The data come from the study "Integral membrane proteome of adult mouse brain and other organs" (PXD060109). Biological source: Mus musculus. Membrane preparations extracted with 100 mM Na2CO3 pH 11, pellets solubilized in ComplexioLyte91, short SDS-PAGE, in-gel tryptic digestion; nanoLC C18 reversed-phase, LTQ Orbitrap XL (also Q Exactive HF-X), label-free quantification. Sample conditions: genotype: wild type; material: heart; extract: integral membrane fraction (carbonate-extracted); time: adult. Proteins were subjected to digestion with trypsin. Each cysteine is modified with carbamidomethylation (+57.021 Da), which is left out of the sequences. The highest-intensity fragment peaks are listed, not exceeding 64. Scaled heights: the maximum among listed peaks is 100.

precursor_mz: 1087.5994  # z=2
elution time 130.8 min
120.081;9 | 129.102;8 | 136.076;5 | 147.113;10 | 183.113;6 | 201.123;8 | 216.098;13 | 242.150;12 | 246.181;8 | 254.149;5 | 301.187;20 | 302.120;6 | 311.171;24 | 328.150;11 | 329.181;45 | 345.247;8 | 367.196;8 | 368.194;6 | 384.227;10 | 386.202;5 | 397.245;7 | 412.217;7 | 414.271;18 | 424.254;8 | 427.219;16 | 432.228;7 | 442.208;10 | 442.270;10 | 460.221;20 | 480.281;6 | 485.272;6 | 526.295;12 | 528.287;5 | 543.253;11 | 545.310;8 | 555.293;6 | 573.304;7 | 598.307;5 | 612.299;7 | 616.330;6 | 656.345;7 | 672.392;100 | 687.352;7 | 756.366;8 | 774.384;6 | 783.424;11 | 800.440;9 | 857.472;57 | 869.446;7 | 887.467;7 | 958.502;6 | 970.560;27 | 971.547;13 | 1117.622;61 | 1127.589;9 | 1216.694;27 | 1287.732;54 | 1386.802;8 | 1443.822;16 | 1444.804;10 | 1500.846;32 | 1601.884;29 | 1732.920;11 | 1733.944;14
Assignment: ISAGLMTGGVAVFIGQPTEVVK [confident, 99%]
Modified residues: none
Chemical formula: C98H164N24O29S
Monoisotopic mass: 2173.1817 Da
Error: +1.2 ppm
Backbone bonds with an ion: 17 of 21
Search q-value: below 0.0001
Protein match: Mitochondrial brown fat uncoupling protein 1 (Ucp1, P12242)
Protein positions: 117-138
Organism: Mus musculus
Observed mass: 2173.184 Da
Stretches of unproven order: I1-S2, A3-G4, P17-E19
Peaks accounted for:
120.081;9 imm F | 129.102;8 y1-H2O | 136.076;5 none | 147.113;10 y1 | 183.113;6 b2-H2O | 201.123;8 b2 | 216.098;13 int(SAG) | 242.150;12 int(AGL) | 246.181;8 y2 | 254.149;5 b3-H2O | 301.187;20 a4 | 302.120;6 none | 311.171;24 b4-H2O | 328.150;11 int(PTE) | 329.181;45 b4 | 345.247;8 y3 | 367.196;8 none | 368.194;6 none | 384.227;10 none | 386.202;5 none | 397.245;7 none | 412.217;7 none | 414.271;18 a5 | 424.254;8 b5-H2O | 427.219;16 int(PTEV) | 432.228;7 none | 442.208;10 none | 442.270;10 b5 | 460.221;20 none | 480.281;6 none | 485.272;6 none | 526.295;12 none | 528.287;5 none | 543.253;11 none | 545.310;8 a6 | 555.293;6 b6-H2O | 573.304;7 b6 | 598.307;5 none | 612.299;7 none | 616.330;6 none | 656.345;7 b7-H2O | 672.392;100 y6 | 687.352;7 none | 756.366;8 none | 774.384;6 none | 783.424;11 y7-NH3 | 800.440;9 y7 | 857.472;57 y8 | 869.446;7 b10-H2O | 887.467;7 b10 | 958.502;6 b11 | 970.560;27 y9 | 971.547;13 none | 1117.622;61 y10 | 1127.589;9 none | 1216.694;27 y11 | 1287.732;54 y12 | 1386.802;8 y13 | 1443.822;16 y14 | 1444.804;10 none | 1500.846;32 y15 | 1601.884;29 y16 | 1732.920;11 y17 | 1733.944;14 none